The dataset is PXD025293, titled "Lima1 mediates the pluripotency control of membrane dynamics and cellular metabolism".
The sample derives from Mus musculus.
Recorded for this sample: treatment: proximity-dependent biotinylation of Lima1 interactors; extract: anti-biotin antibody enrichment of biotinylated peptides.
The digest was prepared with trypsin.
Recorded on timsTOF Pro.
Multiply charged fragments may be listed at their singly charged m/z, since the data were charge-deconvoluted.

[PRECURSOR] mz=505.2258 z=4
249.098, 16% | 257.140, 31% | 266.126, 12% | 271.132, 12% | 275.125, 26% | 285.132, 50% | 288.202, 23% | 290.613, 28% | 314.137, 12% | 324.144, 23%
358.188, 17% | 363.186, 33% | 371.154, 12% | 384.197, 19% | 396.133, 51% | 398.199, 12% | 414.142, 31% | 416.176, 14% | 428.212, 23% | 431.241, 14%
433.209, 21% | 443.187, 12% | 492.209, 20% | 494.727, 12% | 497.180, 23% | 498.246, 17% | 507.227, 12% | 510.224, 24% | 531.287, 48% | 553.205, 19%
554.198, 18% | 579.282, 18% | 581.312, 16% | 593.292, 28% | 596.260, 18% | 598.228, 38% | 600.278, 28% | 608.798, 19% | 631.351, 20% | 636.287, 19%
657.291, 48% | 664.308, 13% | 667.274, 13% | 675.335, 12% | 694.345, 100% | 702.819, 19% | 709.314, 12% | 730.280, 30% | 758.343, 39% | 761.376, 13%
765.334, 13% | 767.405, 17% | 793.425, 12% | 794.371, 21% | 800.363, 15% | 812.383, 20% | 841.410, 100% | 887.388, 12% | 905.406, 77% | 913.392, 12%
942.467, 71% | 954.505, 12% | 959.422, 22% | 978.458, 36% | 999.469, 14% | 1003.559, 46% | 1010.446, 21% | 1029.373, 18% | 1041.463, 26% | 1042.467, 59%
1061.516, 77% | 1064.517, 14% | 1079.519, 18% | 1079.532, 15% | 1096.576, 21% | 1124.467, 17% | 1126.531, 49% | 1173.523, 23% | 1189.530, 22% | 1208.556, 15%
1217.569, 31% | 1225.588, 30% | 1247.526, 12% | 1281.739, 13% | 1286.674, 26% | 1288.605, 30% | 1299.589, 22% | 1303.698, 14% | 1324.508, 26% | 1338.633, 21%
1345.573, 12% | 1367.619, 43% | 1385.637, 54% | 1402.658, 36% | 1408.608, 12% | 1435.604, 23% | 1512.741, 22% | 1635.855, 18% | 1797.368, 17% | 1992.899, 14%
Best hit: EHM(+15.99)TTNVFHFTFM(+15.99)SEK (prob. 0.99)
Modified residues: oxidation on M3 and oxidation on M13
Molecular formula: C89H128N22O28S2
Intensity explained: 37%
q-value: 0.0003
Residues the ladder does not order: E1-M3, S14-K16
Assignments:
* 694.35 = y6-CH4SO
* 841.41 = y7-CH4SO
* 905.41 = y7
* 1042.47 = y8
* 1385.64 = y11-NH3
* 396.13 = b3-H2O
* 657.29 = y5
* 758.34 = y6
* 598.23 = b5-H2O
* 1402.66 = y11
* 363.19 = y3
* 414.14 = b3
* 1288.61 = y10
* 730.28 = b6
* 593.29 = y5-CH4SO
* 510.22 = y4
* 497.18 = b4-H2O
* 1189.53 = y9
* 794.37 = y13-NH3(2+)
* 492.21 = y4-H2O
* 636.29 = y10-NH3(2+)
* 498.25 = internal NVFH
* 249.10 = b2-H2O
* 887.39 = y7-H2O
* 371.15 = y6-NH3(2+)